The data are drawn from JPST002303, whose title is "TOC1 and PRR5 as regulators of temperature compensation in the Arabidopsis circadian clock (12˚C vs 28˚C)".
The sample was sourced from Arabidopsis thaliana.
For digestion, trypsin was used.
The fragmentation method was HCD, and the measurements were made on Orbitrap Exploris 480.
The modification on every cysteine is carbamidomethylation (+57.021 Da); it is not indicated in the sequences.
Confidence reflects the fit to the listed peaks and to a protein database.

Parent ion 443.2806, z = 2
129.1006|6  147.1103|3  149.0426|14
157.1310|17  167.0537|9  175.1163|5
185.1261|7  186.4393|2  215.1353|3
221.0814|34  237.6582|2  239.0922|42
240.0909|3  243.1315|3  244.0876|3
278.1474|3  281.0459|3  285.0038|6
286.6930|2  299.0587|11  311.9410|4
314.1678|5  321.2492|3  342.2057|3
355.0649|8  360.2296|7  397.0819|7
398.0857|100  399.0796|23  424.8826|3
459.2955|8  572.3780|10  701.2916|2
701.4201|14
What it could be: {"ALEIVGKR": "very high"}
Formula: C39H72N12O11 | Calculated mass: 884.5444 Da | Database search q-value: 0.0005 | Stretches of unproven order: A1-L2, G6-K7
Peak identities: a2 at 157.1310; y1 at 175.1163; b2 at 185.1261; y5(2+) at 286.6930; b3 at 314.1678; y6-H2O(2+) at 342.2057; y3 at 360.2296; y4 at 459.2955; y5 at 572.3780; y6 at 701.4201